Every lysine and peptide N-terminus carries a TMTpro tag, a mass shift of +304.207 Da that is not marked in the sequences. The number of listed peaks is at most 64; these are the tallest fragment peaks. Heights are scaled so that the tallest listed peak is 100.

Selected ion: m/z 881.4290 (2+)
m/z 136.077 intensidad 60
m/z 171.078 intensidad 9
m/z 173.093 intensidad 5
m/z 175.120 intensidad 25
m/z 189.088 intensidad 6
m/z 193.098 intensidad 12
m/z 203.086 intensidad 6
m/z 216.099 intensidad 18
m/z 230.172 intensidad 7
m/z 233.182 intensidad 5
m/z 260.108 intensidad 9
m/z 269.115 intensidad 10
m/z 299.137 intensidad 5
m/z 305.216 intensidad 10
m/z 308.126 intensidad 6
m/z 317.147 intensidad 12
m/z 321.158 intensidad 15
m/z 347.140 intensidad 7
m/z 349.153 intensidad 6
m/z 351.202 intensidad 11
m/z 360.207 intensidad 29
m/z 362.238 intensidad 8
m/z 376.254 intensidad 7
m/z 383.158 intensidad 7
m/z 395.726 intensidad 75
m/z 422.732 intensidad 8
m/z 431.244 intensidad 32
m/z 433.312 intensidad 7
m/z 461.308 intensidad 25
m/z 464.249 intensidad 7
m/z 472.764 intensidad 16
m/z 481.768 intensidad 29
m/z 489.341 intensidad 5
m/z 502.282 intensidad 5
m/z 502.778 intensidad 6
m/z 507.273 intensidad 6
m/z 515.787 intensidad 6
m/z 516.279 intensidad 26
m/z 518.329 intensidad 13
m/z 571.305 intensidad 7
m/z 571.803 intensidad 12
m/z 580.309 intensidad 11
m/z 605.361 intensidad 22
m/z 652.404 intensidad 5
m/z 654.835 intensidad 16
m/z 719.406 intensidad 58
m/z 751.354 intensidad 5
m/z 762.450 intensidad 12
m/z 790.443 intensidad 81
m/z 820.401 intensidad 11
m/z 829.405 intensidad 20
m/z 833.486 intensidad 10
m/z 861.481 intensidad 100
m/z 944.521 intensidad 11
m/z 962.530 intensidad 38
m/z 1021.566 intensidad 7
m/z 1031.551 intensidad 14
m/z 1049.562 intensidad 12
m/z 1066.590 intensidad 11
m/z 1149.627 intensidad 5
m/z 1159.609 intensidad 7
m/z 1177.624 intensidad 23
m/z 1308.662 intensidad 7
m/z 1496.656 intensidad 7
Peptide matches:
1) GVGSNAATSQMAGGYS (0.99)
PTMs: only the fixed ones; Chemical formula: C66[13C]7H117N19[15N]2O27S; Precursor mass error: +6.3 ppm; Bonds covered: 13 of 15; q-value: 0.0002; Protein: Plasmolipin (Pllp, Q9DCU2); Position in protein: 167-182; Protein's organism: Mus musculus
Annotated peaks: 136.08 imm. Y; 171.08 TS-H2O internal; 173.09 AT internal; 189.09 TS internal; 203.09 MA internal; 216.10 SQ internal; 260.11 QM internal; 269.12 y2; 299.14 TSQ-H2O internal; 305.22 whole tag; 308.13 y3-H2O; 317.15 TSQ internal; 347.14 SQM internal; 349.15 AGGY internal; 362.24 b1; 383.16 y4; 433.31 a2; 461.31 b2; 518.33 b3; 605.36 b4; 719.41 b5; 762.45 a6; 790.44 b6; 833.49 a7; 861.48 b7; 944.52 b8-H2O; 962.53 b8; 1021.57 a9; 1031.55 b9-H2O; 1049.56 b9; 1149.63 a10; 1159.61 b10-H2O; 1177.62 b10; 1308.66 b11

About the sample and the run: Origin (species): Mus musculus. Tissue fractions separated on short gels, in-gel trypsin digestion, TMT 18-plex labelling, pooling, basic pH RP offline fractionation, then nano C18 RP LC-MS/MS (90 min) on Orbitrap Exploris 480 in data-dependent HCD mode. For digestion, trypsin was used. The instrument was Orbitrap Exploris 480, and the fragmentation method was HCD.